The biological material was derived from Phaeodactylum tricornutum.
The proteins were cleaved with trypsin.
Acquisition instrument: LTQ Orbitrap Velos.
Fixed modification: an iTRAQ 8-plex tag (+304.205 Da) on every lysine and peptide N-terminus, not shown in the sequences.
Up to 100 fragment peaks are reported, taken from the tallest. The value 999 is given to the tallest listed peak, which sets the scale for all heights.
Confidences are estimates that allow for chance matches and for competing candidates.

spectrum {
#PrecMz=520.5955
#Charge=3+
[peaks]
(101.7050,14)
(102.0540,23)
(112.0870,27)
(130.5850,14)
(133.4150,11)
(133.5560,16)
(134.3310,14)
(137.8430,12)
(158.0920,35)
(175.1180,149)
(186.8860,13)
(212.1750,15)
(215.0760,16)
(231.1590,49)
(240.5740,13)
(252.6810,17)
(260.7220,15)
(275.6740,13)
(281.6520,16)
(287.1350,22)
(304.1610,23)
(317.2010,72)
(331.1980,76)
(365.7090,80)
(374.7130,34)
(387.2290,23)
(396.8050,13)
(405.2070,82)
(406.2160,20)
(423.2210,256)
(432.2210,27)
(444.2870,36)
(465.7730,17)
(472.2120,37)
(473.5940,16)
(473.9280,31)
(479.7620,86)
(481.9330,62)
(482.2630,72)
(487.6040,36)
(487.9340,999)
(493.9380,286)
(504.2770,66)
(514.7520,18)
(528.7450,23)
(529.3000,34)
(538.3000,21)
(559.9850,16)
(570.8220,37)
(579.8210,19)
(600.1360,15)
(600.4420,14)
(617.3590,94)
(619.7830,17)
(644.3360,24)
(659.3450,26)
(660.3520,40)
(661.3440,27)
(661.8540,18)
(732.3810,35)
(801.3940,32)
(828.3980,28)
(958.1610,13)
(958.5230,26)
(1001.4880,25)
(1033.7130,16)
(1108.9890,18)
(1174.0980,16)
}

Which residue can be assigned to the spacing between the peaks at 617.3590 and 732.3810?
Subtraction gives 115.0220, which matches the residue mass of aspartate (D) (115.0269).

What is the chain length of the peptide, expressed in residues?
Number of residues: 10.

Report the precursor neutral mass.
Result 1558.765 Da; calc: (m/z − 1.00728) × 3.

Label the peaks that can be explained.
102.0540,immonium E
112.0870,immonium R-NH3
158.0920,y1-NH3
175.1180,y1
231.1590,b1(2+)
287.1350,y2-NH3
304.1610,y2
331.1980,b3(2+)
365.7090,b4-H3PO4(2+)
405.2070,y3
423.2210,b5-H3PO4(2+)
472.2120,b5(2+)
479.7620,b6-H3PO4(2+)
487.9340,prec-H3PO4(3+)
504.2770,y4
528.7450,b6(2+)
529.3000,b7-H3PO4(2+)
579.8210,b8-H3PO4(2+)
617.3590,y5
644.3360,b9-H3PO4(2+)
732.3810,y6
801.3940,y7-H3PO4
828.3980,b4
958.5230,b6-H3PO4
1001.4880,y9-H3PO4

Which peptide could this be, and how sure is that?
RAES(+79.97)DLVTER - 99%

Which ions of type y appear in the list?
y1, y2, y3, y4, y5 and y6.

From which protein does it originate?
Protein CASP (PHATR_44086, B5Y5A9), residues 490 to 499.